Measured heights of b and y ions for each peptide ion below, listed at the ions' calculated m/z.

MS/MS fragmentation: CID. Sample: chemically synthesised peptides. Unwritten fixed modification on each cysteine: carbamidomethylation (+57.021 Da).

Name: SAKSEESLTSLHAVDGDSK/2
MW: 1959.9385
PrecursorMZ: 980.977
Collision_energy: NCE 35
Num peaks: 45
374.203 7 b4
406.193 46 y4
467.230 4 b9²⁺
503.246 17 b5
510.746 9 b10²⁺
521.220 41 y5
567.288 2 b11²⁺
620.289 26 y6
621.820 7 y12²⁺
632.289 26 b6
635.817 11 b12²⁺
665.336 4 y13²⁺
671.336 7 b13²⁺
691.326 59 y7
719.321 20 b7
720.870 20 b14²⁺
729.857 11 y14²⁺
778.384 20 b15²⁺
794.378 9 y15²⁺
806.894 9 b16²⁺
828.385 100 y8
832.405 26 b8
837.894 17 y16²⁺
864.408 91 b17²⁺
901.942 35 y17²⁺
907.924 17 b18²⁺
933.452 33 b9
937.461 26 y18²⁺
941.469 37 y9
1020.484 11 b10
1028.501 48 y10
1129.548 57 y11
1133.568 33 b11
1242.632 30 y12
1270.627 54 b12
1329.664 43 y13
1341.664 20 b13
1440.733 30 b14
1458.707 20 y14
1555.760 67 b15
1587.750 9 y15
1612.781 2 b16
1674.782 13 y16
1727.808 35 b17
1814.840 4 b18

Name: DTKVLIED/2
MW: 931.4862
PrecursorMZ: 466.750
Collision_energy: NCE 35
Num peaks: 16
134.045 6 y1
217.082 13 b2
263.087 32 y2
279.168 1 b5²⁺
335.710 7 b6²⁺
345.177 9 b3
376.171 48 y3
400.232 50 b7²⁺
409.237 18 y7²⁺
444.245 26 b4
489.255 9 y4
557.329 59 b5
588.324 15 y5
670.413 100 b6
716.419 25 y6
799.456 63 b7

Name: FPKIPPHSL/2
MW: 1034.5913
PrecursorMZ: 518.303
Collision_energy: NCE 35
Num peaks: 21
219.134 4 y2
227.126 2 y4²⁺
243.657 2 b4²⁺
245.128 3 b2
292.184 2 b5²⁺
340.710 4 b6²⁺
356.193 2 y3
373.223 5 b3
396.242 17 y7²⁺
409.240 16 b7²⁺
444.769 12 y8²⁺
452.756 100 b8²⁺
453.246 21 y4
486.307 89 b4
550.298 20 y5
663.382 6 y6
680.413 2 b6
791.477 5 y7
817.472 2 b7
888.530 1 y8
904.504 5 b8

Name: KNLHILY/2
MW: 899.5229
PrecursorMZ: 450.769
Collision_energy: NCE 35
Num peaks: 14
182.081 50 y1
243.145 3 b2
295.165 53 y2
303.690 14 b5²⁺
356.229 5 b3
360.232 100 b6²⁺
386.721 2 y6²⁺
408.249 5 y3
493.288 19 b4
545.308 8 y4
606.372 44 b5
658.392 11 y5
719.456 47 b6
772.435 3 y6

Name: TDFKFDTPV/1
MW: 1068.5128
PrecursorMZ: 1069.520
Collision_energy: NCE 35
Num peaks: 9
364.150 4 b3
492.245 11 b4
578.282 1 y5
639.314 32 b5
706.377 5 y6
754.341 27 b6
853.445 37 y7
855.388 100 b7
952.441 10 b8

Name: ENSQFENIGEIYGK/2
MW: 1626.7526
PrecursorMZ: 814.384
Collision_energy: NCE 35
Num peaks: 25
244.093 2 b2
331.125 3 b3
367.198 39 y3
459.183 3 b4
480.282 31 y4
585.295 4 y10²⁺
606.252 6 b5
609.324 18 y5
649.325 6 y11²⁺
666.346 100 y6
692.841 9 y12²⁺
735.294 10 b6
779.430 29 y7
849.337 5 b7
893.473 43 y8
962.421 15 b8
1019.443 4 b9
1022.515 52 y9
1148.485 7 b10
1169.584 52 y10
1261.570 13 b11
1297.642 5 y11
1384.674 8 y12
1424.633 9 b12
1481.654 3 b13

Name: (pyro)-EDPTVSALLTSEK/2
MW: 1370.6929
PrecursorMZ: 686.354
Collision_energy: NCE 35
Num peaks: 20
227.066 1 b2
276.155 1 y2
324.119 1 b3
363.187 15 y3
424.740 1 y8²⁺
425.167 8 b4
464.235 23 y4
524.235 24 b5
524.798 6 y10²⁺
573.324 24 y11²⁺
577.319 18 y5
611.267 10 b6
630.838 2 y12²⁺
761.440 13 y7
795.388 20 b8
848.472 100 y8
908.472 16 b9
947.541 5 y9
1009.520 15 b10
1225.595 2 b12

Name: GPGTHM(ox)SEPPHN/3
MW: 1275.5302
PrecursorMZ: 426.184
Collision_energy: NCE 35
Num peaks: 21
133.061 1 y1
155.081 7 b2
232.616 11 y4²⁺
270.120 4 y2
297.138 2 y5²⁺
299.126 3 b6²⁺
340.654 2 y6²⁺
367.172 5 y3
407.163 65 b8²⁺
414.171 29 y7²⁺
450.210 2 b5
455.690 3 b9²⁺
464.225 52 y4
482.701 3 y8²⁺
504.216 2 b10²⁺
533.225 7 y9²⁺
561.735 100 y10²⁺
572.746 8 b11²⁺
593.268 2 y5
680.300 2 y6
813.320 4 b8

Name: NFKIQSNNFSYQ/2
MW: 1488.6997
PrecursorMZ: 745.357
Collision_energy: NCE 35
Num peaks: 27
262.119 8 b2
310.140 35 y2
359.698 2 b6²⁺
390.214 23 b3
397.172 19 y3
416.719 3 b7²⁺
473.741 4 b8²⁺
503.298 37 b4
544.240 27 y4
547.275 9 b9²⁺
614.801 54 y10²⁺
631.356 100 b5
658.283 28 y5
672.323 39 b11²⁺
688.336 26 y11²⁺
718.388 48 b6
772.326 19 y6
832.431 12 b7
859.358 86 y7
946.474 20 b8
987.417 42 y8
1093.542 55 b9
1100.501 41 y9
1180.575 42 b10
1228.596 29 y10
1343.638 67 b11
1375.664 2 y11

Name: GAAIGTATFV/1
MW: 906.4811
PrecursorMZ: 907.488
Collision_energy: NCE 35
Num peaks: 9
471.256 3 b6
538.287 3 y5
542.293 12 b7
595.309 8 y6
643.341 23 b8
708.393 17 y7
779.430 10 y8
790.409 100 b9
850.467 3 y9

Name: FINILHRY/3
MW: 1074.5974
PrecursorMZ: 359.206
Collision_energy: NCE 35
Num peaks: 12
182.081 4 y1
261.160 11 b2
294.666 2 y4²⁺
338.182 3 y2
351.208 2 y5²⁺
375.203 2 b3
408.230 100 y6²⁺
447.769 9 b7²⁺
464.772 25 y7²⁺
475.241 8 y3
488.287 3 b4
588.325 6 y4

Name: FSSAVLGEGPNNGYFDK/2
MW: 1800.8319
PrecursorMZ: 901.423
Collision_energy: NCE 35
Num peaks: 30
393.177 2 b4
409.208 9 y3
492.245 9 b5
506.230 3 y9²⁺
570.751 2 y10²⁺
572.271 3 y4
605.329 14 b6
629.293 9 y5
655.804 3 y12²⁺
662.351 5 b7
705.338 3 y13²⁺
740.857 3 y14²⁺
743.336 6 y6
784.373 8 y15²⁺
791.393 24 b8
848.415 14 b9
857.379 1 y7
954.432 33 y8
1011.453 80 y9
1059.510 2 b11
1140.496 21 y10
1173.553 5 b12
1197.517 100 y11
1230.575 2 b13
1310.601 49 y12
1393.638 9 b14
1409.670 8 y13
1480.707 1 y14
1540.707 4 b15
1655.734 3 b16

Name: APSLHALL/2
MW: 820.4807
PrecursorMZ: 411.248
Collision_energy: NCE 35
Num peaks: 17
132.102 12 y1
169.097 11 b2
245.186 6 y2
256.129 2 b3
289.158 3 b6²⁺
316.223 2 y3
327.203 8 y6²⁺
345.700 60 b7²⁺
369.213 2 b4
375.729 100 y7²⁺
453.282 3 y4
506.272 9 b5
566.366 2 y5
577.309 11 b6
653.398 32 y6
690.393 45 b7
750.451 4 y7

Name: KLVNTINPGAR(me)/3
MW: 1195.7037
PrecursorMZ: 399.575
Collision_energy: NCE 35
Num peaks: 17
189.135 2 y1
207.627 10 y4²⁺
264.648 22 y5²⁺
278.676 3 b5²⁺
317.193 2 y3
321.190 41 y6²⁺
335.218 100 b6²⁺
341.255 3 b3
371.714 2 y7²⁺
392.240 20 b7²⁺
414.246 20 y4
440.766 1 b8²⁺
528.289 82 y5
534.812 2 y10²⁺
556.345 23 b5
669.429 10 b6
783.472 3 b7